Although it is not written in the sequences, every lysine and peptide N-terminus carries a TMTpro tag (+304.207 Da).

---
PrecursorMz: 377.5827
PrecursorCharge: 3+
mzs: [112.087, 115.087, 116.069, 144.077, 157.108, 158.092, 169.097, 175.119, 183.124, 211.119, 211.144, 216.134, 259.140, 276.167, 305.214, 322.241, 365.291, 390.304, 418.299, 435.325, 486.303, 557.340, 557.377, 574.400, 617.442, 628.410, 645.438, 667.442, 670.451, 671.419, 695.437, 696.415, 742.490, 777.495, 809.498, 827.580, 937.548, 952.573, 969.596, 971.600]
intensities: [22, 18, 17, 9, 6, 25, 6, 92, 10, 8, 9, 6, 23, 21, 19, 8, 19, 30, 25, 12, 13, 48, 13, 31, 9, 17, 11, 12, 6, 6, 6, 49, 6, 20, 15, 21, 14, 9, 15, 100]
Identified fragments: {"y1": 175.119, "y2": 276.167, "y4": 486.303, "y5": 557.340, "b1": 418.299, "b2": 574.400, "b3": 645.438, "b4": 742.490, "y1-H2O": 157.108, "y1-NH3": 158.092, "y2-NH3": 259.140, "y6-H2O": 695.437, "y6-NH3": 696.415, "b2-NH3": 557.377, "b3-NH3": 628.410, "a1": 390.304, "a3": 617.442, "internal AP": 169.097, "internal PI": 211.144, "imm R-NH3": 112.087, "cleaved tag": 305.214}
ID: IRAPITR
Chance of being right: 0.99
Modified residues: only the fixed ones | Monoisotopic mass: 1129.7256 Da | Precursor mass error: +0.6 ppm | Share of listed intensity explained: 60% | Backbone bonds with an ion: 6 of 6 | Observed mass: 1129.726 Da | Residues whose order the peaks leave open: none

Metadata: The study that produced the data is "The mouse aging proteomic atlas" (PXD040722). Source organism: Mus musculus. Recorded for this sample: strain: C57BL/6J; genotype: wild type; mixed in run: ages 6, 15, 24 and 30 months. Enzymatic digestion was performed using trypsin. Acquisition instrument: Orbitrap Fusion Lumos.